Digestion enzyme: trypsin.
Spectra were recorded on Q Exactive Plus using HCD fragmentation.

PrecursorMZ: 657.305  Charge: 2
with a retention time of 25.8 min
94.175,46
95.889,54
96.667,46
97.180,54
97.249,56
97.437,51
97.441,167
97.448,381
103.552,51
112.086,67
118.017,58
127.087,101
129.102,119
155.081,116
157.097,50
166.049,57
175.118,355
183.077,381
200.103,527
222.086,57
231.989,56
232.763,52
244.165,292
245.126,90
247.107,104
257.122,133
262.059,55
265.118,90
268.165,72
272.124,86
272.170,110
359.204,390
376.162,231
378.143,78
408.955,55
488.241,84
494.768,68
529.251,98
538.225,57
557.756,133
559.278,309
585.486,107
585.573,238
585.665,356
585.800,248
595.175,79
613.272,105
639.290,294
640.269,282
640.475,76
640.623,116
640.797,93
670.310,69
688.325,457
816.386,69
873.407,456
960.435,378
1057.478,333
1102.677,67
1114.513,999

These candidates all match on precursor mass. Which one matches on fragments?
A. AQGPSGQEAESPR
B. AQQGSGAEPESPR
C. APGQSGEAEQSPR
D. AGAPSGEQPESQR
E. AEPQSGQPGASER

A, sequence AQGPSGQEAESPR. Matching the b and y ions to the spectrum gives 15 for A, 7 for B, 6 for C, 5 for D and 1 for E.

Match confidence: confident
Fragment ions: y1 175.12 | y2 272.17 | y3 359.20 | y4 488.24 | y5 559.28 | y6 688.33 | y7 816.39 | y8 873.41 | y9 960.44 | y10 1057.48 | y10++ 529.25 | y11 1114.51 | y11++ 557.76 | b2 200.10 | b3 257.12 | y6-H2O 670.31 | y12-NH3++ 613.27 | b2-NH3 183.08 | internal GP-CO 127.09 | internal GP 155.08 | imm. R-NH3 112.09